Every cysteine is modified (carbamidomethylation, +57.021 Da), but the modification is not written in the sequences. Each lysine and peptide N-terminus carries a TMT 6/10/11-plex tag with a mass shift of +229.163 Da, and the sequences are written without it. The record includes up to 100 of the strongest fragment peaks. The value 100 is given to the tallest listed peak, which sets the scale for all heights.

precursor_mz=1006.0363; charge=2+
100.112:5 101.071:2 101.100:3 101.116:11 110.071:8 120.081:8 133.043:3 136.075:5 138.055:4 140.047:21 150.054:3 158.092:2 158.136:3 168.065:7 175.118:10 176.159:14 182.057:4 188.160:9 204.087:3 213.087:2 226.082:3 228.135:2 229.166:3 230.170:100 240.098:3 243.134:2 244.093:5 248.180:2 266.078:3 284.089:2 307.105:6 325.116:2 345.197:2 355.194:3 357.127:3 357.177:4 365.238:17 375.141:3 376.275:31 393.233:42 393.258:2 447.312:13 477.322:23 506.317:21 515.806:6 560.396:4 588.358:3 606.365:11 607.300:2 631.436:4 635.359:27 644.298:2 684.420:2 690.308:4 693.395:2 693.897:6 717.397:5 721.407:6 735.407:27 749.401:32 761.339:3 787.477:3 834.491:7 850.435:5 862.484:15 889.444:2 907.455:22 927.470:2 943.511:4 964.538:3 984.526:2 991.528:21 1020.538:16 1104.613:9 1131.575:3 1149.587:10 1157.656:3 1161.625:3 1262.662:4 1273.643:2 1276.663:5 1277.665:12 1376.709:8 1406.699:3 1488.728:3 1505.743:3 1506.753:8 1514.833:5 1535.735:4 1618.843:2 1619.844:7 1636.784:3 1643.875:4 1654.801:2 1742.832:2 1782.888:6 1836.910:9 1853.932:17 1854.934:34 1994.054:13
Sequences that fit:
- YLENIELGDEETK	0.99
Modifications: only the fixed ones | Molecular formula: C83[13C]8H145N17[15N]2O31 | Share of listed intensity explained: 59% | Backbone bonds with an ion: 12 of 12 | Protein's organism: Nematostella vectensis | Order not fixed by the main ion series: none
Matched peaks: 136.075 (imm(Y)), 226.082 (internal-EN-H2O), 228.135 (internal-NI), 230.170 (tag ion), 243.134 (internal-LE), 244.093 (internal-EN), 357.177 (internal-LEN), 365.238 (a1), 376.275 (y1), 393.233 (b1), 477.322 (y2), 506.317 (b2), 588.358 (y3-H2O), 606.365 (y3), 635.359 (b3), 717.397 (y4-H2O), 721.407 (a4), 735.407 (y4), 749.401 (b4), 834.491 (a5), 850.435 (y5), 862.484 (b5), 889.444 (y6-H2O), 907.455 (y6), 991.528 (b6), 1020.538 (y7), 1104.613 (b7), 1131.575 (y8-H2O), 1149.587 (y8), 1161.625 (b8), 1262.662 (y9), 1276.663 (b9), 1376.709 (y10), 1488.728 (y11-NH3), 1505.743 (y11), 1618.843 (y12)

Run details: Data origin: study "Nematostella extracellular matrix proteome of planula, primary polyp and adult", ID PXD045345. Taxon: Nematostella vectensis. The sample: material: decellularized mesoglea (extracellular matrix). enzyme=trypsin. Run on Q Exactive.